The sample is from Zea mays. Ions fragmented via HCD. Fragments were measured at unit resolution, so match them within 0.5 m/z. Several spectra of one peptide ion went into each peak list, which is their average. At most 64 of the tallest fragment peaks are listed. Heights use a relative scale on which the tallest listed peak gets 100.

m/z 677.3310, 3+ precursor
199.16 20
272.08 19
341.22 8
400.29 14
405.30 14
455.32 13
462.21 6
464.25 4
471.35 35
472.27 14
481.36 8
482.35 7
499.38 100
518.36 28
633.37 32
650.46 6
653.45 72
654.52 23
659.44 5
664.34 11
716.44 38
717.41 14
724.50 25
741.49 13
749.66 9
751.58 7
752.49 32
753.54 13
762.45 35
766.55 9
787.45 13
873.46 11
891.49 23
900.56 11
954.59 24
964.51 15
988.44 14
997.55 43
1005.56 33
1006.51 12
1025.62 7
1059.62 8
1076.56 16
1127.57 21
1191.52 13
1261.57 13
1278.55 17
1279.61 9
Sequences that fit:
  RAATVPGVSDANEEDLETR (confidence 0.99)
Monoisotopic mass: 2028.9712 Da
Intensity explained: 67%
Peak identities: {"499.38": "b_5", "653.45": "b_7", "471.35": "a_5", "762.45": "y_6", "1005.56": "y_8", "633.37": "y_5", "752.49": "b_8", "518.36": "y_4", "724.50": "a_8", "954.59": "b_10", "891.49": "y_7", "654.52": "b_7 iso1", "1278.55": "y_11", "1076.56": "y_9", "405.30": "y_3", "988.44": "y_8-NH3", "400.29": "b_4", "753.54": "b_8 iso1", "1261.57": "y_11-NH3", "1191.52": "y_10", "1006.51": "y_8 iso1", "873.46": "y_7-H2O", "766.55": "y_14 2+", "1279.61": "y_11 iso1", "481.36": "b_5-H2O", "1025.62": "b_11"}